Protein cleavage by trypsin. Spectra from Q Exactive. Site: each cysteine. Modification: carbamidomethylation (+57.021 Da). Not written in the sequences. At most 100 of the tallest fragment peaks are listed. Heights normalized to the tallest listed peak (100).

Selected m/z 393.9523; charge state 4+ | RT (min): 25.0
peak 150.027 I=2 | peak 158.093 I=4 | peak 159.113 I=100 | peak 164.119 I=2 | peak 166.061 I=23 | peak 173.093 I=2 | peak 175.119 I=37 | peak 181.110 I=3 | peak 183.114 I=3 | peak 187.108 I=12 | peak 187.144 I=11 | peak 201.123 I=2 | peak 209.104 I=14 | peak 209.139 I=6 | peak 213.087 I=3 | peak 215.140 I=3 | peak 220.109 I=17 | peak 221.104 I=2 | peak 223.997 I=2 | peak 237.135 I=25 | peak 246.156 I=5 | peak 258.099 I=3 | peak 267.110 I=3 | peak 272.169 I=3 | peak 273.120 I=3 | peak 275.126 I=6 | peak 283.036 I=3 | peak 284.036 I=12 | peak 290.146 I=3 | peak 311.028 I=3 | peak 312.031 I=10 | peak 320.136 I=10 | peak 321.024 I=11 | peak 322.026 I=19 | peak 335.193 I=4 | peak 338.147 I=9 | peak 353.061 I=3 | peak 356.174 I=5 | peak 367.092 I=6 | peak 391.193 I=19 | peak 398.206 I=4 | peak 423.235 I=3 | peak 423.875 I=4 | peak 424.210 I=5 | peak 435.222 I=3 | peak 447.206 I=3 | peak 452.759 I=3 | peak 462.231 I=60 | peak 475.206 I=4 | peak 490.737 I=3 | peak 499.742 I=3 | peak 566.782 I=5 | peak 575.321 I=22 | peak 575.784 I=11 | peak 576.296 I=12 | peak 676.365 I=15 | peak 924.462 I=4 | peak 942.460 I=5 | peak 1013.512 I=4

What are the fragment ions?
158.093: y(1)-NH3
159.113: a(2)
173.093: int(AT)
175.119: y(1)
181.110: int(HA-CO)
187.108: b(2)
187.144: int(TL-CO)
209.104: int(HA)
209.139: int(VH-CO)
215.140: int(TL)
237.135: int(VH)
267.110: int(EH)
273.120: y(2)-NH3
275.126: int(HH)
290.146: y(2)
320.136: int(HAE-H2O)
338.147: int(HAE)
391.193: y(3)
398.206: y(7)-H2O 2+
423.235: b(4)
462.231: y(4)
475.206: int(HHAE)
490.737: b(9)-H2O 2+
499.742: b(9) 2+
566.782: y(10)-H2O 2+
575.321: y(5)
575.784: y(10) 2+
676.365: y(6)
924.462: y(8)-H2O
942.460: y(8)
1013.512: y(9)

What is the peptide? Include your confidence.
SVVHHAEHTLATDR
Estimated probability: 0.99